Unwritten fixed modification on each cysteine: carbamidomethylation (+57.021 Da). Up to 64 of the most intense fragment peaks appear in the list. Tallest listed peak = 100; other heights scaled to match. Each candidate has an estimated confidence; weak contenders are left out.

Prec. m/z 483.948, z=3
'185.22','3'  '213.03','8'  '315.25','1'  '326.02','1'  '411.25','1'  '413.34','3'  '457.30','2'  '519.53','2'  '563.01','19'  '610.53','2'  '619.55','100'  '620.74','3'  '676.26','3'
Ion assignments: y3 at 315.25, y10²⁺ at 519.53, y11²⁺ at 563.01, y12²⁺ at 619.55, y13²⁺ at 676.26, b2 at 213.03, b4 at 413.34, y12-H2O²⁺ at 610.53, a2 at 185.22
What it could be:
1) VLISEKPAEPAPAK (prob. 90%)
Mods: none; Molecular formula: C66H112N16O20; Share of listed intensity explained: 95%; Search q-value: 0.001; Protein: Os09g0465800 protein (Os09g0465800, B9G419); Location: 50-63; Protein's organism: Oryza sativa; Measured neutral mass: 1448.822 Da; Order not fixed by the main ion series: E5-A11, P12-K14

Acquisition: The sample was obtained from Oryza sativa. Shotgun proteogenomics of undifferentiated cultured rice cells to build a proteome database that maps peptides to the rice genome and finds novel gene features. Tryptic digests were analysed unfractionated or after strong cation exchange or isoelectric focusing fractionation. Sample conditions: material: undifferentiated cultured cells; extract: tryptic digest; fraction: IEF fraction 4. The digesting enzyme was trypsin. The mass spectrometer was LTQ Orbitrap. Fragments were measured at unit resolution, so match them within 0.5 m/z.